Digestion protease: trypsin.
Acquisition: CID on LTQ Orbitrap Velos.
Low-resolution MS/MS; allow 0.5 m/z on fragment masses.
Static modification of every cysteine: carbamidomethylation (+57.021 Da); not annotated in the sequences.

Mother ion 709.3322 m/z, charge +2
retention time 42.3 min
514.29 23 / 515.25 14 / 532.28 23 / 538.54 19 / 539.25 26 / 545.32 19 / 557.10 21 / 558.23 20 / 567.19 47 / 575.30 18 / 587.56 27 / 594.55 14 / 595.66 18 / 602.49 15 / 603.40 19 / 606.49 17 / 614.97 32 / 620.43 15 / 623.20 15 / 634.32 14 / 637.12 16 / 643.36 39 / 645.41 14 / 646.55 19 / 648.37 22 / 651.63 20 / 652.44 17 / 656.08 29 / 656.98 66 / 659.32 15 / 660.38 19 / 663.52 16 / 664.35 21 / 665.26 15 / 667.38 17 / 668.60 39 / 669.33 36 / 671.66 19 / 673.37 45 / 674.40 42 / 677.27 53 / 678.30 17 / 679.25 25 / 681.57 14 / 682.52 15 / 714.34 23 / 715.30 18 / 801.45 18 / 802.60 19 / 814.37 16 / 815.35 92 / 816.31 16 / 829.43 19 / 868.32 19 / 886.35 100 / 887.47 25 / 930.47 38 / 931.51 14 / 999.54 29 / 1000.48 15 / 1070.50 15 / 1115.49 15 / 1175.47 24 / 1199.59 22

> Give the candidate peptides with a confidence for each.
AM[Oxidation]EALATAEQACK[Label:13C(6)15N(2)]
Match probability: 99%

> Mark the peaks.
* 514.29 = y4 or b5-H2O
* 532.28 = b5
* 643.36 = y5
* 714.34 = y6
* 815.35 = y7
* 816.31 = y7 M+1
* 886.35 = y8
* 887.47 = y8 M+1
* 999.54 = y9
* 1000.48 = y9 M+1
* 1070.50 = y10
* 1199.59 = y11

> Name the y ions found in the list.
y5, y6, y7, y8, y9, y10 and y11.

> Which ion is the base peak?
The ion y8 accounts for m/z 886.35: the last 8 residues (ATAEQACK), charge 1+.

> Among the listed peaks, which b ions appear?
b5.

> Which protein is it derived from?
Ribosome-binding protein 1 (RRBP1, Q9P2E9), residues 1027 to 1039.